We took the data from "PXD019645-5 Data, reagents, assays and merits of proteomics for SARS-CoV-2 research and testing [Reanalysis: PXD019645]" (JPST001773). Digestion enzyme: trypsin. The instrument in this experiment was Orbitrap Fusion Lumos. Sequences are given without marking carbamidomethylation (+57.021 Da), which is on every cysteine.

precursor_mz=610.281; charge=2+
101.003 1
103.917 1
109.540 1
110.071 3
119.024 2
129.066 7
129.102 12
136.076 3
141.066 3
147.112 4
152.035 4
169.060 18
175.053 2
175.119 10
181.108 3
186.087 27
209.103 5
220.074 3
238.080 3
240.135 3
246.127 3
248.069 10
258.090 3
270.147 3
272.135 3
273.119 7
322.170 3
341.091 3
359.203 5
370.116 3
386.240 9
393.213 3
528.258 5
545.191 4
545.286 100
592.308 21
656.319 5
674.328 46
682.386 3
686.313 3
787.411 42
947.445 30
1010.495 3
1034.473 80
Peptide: GQSCLEPCLR
Probability: 99%
Alternative assignments: -
PTMs: only the fixed ones; Calculated mass: 1218.5485 Da; Intensity explained: 75%; Backbone bonds with an ion: 6 of 9; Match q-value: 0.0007; Observed mass: 1218.547 Da; Residues the ladder does not order: G1-Q2, P7-L9
Peaks accounted for: 169.060 = b2-NH3; 175.119 = y1; 186.087 = b2; 220.074 = int SC-CO; 248.069 = int SC; 258.090 = int PC; 273.119 = b3; 528.258 = y4-NH3; 545.286 = y4; 656.319 = y5-H2O; 674.328 = y5; 787.411 = y6; 947.445 = y7; 1034.473 = y8